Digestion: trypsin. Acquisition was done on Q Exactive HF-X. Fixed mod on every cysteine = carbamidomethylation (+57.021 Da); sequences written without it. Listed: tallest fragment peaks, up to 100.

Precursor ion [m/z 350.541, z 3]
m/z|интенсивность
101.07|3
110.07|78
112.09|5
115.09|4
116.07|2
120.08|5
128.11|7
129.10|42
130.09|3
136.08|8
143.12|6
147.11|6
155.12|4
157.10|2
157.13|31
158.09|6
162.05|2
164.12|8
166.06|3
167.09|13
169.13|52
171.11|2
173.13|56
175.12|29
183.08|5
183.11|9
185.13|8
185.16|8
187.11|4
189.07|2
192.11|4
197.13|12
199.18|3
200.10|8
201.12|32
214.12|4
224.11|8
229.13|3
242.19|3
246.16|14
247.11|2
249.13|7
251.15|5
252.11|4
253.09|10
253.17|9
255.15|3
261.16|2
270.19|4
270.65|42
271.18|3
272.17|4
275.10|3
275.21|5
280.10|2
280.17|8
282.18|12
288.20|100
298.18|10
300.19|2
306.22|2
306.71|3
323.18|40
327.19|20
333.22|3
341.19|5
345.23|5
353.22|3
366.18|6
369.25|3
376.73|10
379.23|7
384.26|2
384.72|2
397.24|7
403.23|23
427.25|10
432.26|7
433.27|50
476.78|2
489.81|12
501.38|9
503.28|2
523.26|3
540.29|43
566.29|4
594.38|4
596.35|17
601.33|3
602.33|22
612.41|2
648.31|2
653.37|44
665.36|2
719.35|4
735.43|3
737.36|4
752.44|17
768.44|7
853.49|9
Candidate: PVTVIHDIR
Confidence in the match: 99%
Next best: none in contention
Modified residues: none | Chemical formula: C47H80N14O13 | Calculated monoisotopic mass: 1048.6029 Da | Share of listed intensity explained: 58% | Peptide ends: one end was not made by the enzyme | Order not shown by the fragments: none
Peak annotations: 110.07 -> immonium H; 112.09 -> immonium R-NH3; 158.09 -> y(1)-NH3; 169.13 -> a(2); 173.13 -> int. VT-CO; 175.12 -> y(1); 183.11 -> int. VT-H2O; 197.13 -> b(2); 201.12 -> int. VT; 251.15 -> int. IH; 253.09 -> int. HD; 270.19 -> y(2)-H2O; 270.65 -> y(4)++; 271.18 -> y(2)-NH3; 280.17 -> b(3)-H2O; 282.18 -> int. VTV-H2O; 288.20 -> y(2); 298.18 -> b(3); 300.19 -> int. VTV; 327.19 -> y(5)++; 366.18 -> int. IHD; 369.25 -> a(4); 376.73 -> y(6)++; 379.23 -> b(4)-H2O; 397.24 -> b(4); 403.23 -> y(3); 427.25 -> y(7)++; 476.78 -> y(8)++; 523.26 -> y(4)-NH3; 540.29 -> y(4); 653.37 -> y(5); 752.44 -> y(6); 853.49 -> y(7)